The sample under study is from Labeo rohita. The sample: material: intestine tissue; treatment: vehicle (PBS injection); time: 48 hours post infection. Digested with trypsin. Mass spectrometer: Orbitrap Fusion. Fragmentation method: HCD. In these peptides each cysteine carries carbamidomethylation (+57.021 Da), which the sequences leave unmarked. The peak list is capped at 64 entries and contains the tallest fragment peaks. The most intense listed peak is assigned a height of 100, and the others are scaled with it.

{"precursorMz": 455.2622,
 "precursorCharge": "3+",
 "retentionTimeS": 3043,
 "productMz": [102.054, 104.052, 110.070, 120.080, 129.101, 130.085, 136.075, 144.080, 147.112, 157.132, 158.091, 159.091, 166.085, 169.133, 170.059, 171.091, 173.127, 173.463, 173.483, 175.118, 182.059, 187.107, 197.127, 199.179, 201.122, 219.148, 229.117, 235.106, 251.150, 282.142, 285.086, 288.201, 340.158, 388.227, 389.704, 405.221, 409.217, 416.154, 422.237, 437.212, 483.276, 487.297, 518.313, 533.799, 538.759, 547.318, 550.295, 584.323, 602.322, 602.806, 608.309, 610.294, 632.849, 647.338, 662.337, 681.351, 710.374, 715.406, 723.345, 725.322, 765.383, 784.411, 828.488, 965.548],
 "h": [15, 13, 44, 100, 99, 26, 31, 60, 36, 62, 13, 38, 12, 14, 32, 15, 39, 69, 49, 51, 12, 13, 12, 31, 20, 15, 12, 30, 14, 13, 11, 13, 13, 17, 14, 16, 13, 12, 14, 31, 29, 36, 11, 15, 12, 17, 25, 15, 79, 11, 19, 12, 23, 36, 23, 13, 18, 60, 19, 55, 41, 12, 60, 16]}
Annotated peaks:
- 110.070: Imm-H
- 158.091: y1-NH3
- 169.133: a2
- 175.118: y1
- 197.127: b2
- 340.158: TTH internal
- 388.227: y3
- 422.237: y11+++
- 437.212: PTTH internal
- 483.276: y8++
- 487.297: y4
- 533.799: y9++
- 550.295: PTTHL internal
- 584.323: y10++
- 602.322: y5
- 632.849: y11++
- 715.406: y6
- 828.488: y7
- 965.548: y8
Proposed sequence: VPTTHLIDVVNR
ID confidence: high, 99%
Mods: none | Molecular formula: C60H102N18O18 | Mass error: +2.1 ppm | Share of listed intensity explained: 32% | Backbone bonds with an ion: 10 of 11 | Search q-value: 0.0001 | Source protein: L-serine ammonia-lyase (H4Q32_021505, A0ABQ8MR12) | Residues: 129-140 | Organism: Labeo rohita | Precursor neutral mass: 1362.765 Da